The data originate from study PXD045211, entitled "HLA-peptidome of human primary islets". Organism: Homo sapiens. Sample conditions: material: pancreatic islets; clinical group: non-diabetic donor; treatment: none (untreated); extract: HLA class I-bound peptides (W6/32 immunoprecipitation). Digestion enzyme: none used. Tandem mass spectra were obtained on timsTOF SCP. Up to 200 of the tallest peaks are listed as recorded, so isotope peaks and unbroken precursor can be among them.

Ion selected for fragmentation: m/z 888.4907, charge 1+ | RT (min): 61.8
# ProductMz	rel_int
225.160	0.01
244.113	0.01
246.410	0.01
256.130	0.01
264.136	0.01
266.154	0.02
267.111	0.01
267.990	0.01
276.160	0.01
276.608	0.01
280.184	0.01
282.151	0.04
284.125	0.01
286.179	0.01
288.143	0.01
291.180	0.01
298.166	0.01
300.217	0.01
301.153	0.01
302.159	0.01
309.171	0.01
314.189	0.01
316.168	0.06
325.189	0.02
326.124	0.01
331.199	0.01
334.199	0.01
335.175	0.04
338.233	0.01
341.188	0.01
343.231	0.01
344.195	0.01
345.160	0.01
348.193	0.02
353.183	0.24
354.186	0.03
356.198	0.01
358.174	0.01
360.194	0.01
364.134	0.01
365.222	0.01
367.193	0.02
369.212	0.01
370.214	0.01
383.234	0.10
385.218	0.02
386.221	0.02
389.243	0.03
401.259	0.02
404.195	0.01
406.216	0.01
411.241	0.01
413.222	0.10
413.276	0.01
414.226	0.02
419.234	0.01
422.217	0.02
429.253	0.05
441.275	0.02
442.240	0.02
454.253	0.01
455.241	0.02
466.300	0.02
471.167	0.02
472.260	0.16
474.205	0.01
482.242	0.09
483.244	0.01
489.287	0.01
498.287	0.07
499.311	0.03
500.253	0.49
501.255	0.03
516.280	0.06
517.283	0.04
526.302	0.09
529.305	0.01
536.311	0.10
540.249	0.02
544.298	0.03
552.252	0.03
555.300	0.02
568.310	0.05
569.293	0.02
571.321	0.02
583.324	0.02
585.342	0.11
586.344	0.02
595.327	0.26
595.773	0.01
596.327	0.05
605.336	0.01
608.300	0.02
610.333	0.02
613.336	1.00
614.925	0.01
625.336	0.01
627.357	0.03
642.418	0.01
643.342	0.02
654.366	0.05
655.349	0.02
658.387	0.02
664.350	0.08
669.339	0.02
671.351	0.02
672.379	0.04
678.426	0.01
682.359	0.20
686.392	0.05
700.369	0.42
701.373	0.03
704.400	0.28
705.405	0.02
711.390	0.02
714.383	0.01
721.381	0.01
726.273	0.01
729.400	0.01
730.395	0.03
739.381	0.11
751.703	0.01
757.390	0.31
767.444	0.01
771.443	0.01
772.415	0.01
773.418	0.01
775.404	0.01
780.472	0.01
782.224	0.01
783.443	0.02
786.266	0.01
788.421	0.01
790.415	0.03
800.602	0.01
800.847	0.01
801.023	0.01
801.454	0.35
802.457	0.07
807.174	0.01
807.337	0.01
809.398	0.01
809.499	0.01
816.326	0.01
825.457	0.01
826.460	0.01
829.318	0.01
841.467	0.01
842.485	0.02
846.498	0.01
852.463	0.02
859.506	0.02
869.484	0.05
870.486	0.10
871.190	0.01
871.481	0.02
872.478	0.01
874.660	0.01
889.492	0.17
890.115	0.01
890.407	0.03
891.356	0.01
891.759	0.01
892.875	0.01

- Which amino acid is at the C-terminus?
  Leucine or isoleucine (L/I).

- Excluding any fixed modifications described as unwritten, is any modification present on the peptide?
  No.

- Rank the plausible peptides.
  SPPAFLSGL, 0.99

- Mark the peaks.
  276.160 is y3, 389.243 is y4, 536.311 is y5, 704.400 is y7, 801.454 is y8, 353.183 is b4, 500.253 is b5, 613.336 is b6, 700.369 is b7, 757.390 is b8, 686.392 is y7-H2O, 783.443 is y8-H2O, 335.175 is b4-H2O, 482.242 is b5-H2O, 595.327 is b6-H2O, 682.359 is b7-H2O, 739.381 is b8-H2O, 325.189 is a4, 472.260 is a5, 585.342 is a6, 672.379 is a7, 729.400 is a8, 266.154 is internal PPA, 316.168 is internal PAF, 348.193 is internal FLS, 413.222 is internal PPAF, 419.234 is internal AFLS, 429.253 is internal PAFL, 516.280 is internal PAFLS, 526.302 is internal PPAFL, 354.186 is b4 13C, 414.226 is internal PPAF 13C, 483.244 is b5-H2O 13C, 501.255 is b5 13C, 586.344 is a6 13C, 596.327 is b6-H2O 13C, 701.373 is b7 13C, 705.405 is y7 13C, 802.457 is y8 13C
Probably mixed in: VYPFPGPI (1+, m/z 889.49): 286.179 is y3, 360.194 is b3, 383.234 is y4, 627.357 is y6, 790.415 is y7